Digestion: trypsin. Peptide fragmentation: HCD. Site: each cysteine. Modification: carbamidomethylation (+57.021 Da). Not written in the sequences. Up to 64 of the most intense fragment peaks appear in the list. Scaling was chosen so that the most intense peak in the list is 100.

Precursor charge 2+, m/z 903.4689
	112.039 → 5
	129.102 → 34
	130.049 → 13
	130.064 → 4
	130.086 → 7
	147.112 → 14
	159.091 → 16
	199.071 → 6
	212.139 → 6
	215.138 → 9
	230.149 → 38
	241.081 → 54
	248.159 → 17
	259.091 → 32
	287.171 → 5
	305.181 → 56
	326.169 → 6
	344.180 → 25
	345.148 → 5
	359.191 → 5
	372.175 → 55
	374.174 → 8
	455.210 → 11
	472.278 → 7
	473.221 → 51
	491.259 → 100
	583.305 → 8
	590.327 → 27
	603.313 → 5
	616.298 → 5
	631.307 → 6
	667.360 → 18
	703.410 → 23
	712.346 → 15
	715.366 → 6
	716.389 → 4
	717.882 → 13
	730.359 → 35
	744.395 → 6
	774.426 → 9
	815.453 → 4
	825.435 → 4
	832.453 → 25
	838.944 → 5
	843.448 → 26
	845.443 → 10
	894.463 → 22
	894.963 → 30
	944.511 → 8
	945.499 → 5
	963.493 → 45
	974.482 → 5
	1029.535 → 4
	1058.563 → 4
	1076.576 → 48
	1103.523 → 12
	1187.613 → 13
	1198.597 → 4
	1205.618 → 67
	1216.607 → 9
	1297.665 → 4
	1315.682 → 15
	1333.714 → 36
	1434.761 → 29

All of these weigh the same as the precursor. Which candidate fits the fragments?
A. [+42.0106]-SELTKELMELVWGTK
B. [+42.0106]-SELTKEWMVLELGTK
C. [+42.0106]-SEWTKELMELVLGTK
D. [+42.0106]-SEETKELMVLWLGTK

Option A, [+42.0106]-SELTKELMELVWGTK. Per candidate, the matched b and y ions number 27 for A, 17 for B, 7 for C and 7 for D.

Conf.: firm, 99%
Matched peaks:
129.102,y1-H2O
130.049,b1
130.086,y1-NH3
147.112,y1
159.091,imm. W
215.138,internal LT
230.149,y2-H2O
241.081,b2-H2O
248.159,y2
259.091,b2
287.171,y3-H2O
305.181,y3
344.180,a3
359.191,internal TKE
372.175,b3
374.174,internal ELM
455.210,b4-H2O
472.278,internal ELTK
473.221,b4
491.259,y4
583.305,b5-H2O
590.327,y5
603.313,y10 2+
667.360,y11 2+
703.410,y6
712.346,b6-H2O
717.882,y12 2+
730.359,b6
774.426,y13 2+
815.453,a7
825.435,b7-H2O
832.453,y7
838.944,y14 2+
843.448,b7
894.463,precursor-H2O 2+
894.963,precursor-H2O 2+ 13C
963.493,y8
974.482,b8
1058.563,y9-H2O
1076.576,y9
1103.523,b9
1187.613,y10-H2O
1198.597,b10-H2O
1205.618,y10
1216.607,b10
1297.665,b11-H2O
1315.682,b11
1333.714,y11
1434.761,y12